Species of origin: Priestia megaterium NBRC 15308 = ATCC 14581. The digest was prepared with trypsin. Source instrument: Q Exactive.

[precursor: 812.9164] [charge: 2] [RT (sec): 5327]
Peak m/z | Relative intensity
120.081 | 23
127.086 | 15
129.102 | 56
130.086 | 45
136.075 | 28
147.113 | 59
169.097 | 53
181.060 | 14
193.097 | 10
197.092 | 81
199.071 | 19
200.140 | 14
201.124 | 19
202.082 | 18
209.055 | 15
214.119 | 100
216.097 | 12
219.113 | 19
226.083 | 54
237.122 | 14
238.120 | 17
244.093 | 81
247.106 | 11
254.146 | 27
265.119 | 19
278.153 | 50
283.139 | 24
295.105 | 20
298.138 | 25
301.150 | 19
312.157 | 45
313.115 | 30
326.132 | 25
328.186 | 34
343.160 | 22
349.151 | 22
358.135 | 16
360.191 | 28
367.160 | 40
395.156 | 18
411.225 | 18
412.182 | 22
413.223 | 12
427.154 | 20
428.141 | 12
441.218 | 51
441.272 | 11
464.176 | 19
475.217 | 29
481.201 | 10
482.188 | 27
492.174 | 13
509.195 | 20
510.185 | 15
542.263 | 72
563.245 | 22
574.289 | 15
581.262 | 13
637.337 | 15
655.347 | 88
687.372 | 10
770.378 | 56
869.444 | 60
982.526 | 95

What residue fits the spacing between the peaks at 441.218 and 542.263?
The step is 101.045; threonine (T) has residue mass 101.048 and matches it.

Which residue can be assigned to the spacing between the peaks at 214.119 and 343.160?
For a gap of 129.041, the match is glutamate (E), with residue mass 129.043.

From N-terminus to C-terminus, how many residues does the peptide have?
Peptide length = 14 residues.

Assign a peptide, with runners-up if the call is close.
* VNENSVIVDLTYMK	very strong, 99%

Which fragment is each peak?
y1 +K = 147.113, y2 +M = 278.153, y3 +Y = 441.218, y4 +T = 542.263, y5 +L = 655.347, y6 +D = 770.378, y7 +V = 869.444, y8 +I = 982.526, b2 +VN = 214.119, b3 +E = 343.160, y1-H2O = 129.102, y1-NH3 = 130.086, y5-H2O = 637.337, b2-NH3 = 197.092, b3-NH3 = 326.132, internal NS = 202.082, internal NE-CO = 216.097, internal NE-H2O = 226.083, internal TY-CO = 237.122, internal NE = 244.093, internal TY-H2O = 247.106, internal TY = 265.119, internal NSV-H2O = 283.139, internal NSV = 301.150, internal IVD = 328.186, internal NEN = 358.135, internal IVDL = 441.272, imm. Y = 136.075

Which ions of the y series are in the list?
y1, y2, y3, y4, y5, y6, y7 and y8.

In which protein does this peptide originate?
DUF2187 domain-containing protein (BG04_3576, A0A0B6AQG4), residues 23 to 36.

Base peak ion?
m/z 214.119 is identified as b2, representing the first 2 residues (VN), charge 1+.

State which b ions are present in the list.
b2 and b3.